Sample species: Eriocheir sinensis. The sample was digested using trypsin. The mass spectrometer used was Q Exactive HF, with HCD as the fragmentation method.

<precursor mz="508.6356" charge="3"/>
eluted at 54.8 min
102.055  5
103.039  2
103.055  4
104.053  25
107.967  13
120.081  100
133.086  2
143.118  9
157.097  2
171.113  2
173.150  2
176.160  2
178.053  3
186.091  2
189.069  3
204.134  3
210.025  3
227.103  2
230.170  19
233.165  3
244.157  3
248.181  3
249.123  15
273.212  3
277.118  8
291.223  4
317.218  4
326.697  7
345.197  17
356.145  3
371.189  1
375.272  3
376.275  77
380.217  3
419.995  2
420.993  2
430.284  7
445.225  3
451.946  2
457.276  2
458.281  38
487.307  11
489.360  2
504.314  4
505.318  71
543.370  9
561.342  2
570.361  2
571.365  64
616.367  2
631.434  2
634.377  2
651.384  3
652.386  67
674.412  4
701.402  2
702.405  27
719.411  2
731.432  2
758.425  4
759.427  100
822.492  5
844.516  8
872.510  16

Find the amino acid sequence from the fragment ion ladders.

The neutral mass of the precursor (m/z 508.6356, 3+) is 1522.885 Da.

From the C-terminus, the y series, with water plus one proton (19.018) as its origin:
y1 376.275: +357.257 = K(+229.16)
y2 505.318: +129.043 = E
y3 652.386: +147.068 = F
y5 822.492: +170.106 = a gap (could be A + V, or G + L/I, in either order)
From: last y ion; to: whole peptide (MH+); difference: 701.40 = a gap, left open

b ladder as read from the N-terminus, with a proton (1.007) as the base:
b1 345.197: +344.190 = D with the terminal +229.16
b2 458.281: +113.084 = L/I
b3 571.365: +113.084 = L/I
b4 702.405: +131.040 = M
b5 759.427: +57.022 = G
b6 872.510: +113.083 = L/I
Taking water and the last b ion from MH+ leaves 633.37 = a gap, left open

Peptide match (tmt)-DLLMGIFEK(tmt); calc. mass 1522.883 Da. These steps cannot tell L from I.

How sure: 0.99
Assignments:
376.275	y1
505.318	y2
652.386	y3
326.697	y3++
822.492	y5
345.197	b1
458.281	b2
571.365	b3
702.405	b4
759.427	b5
872.510	b6
487.307	y2-H2O
244.157	y2-H2O++
634.377	y3-H2O
430.284	a2
543.370	a3
674.412	a4
731.432	a5
844.516	a6
143.118	internal GI-CO
171.113	internal GI
189.069	internal MG
249.123	internal FE-CO
277.118	internal FE
102.055	immonium E
104.053	immonium M
120.081	immonium F
230.170	cleaved tag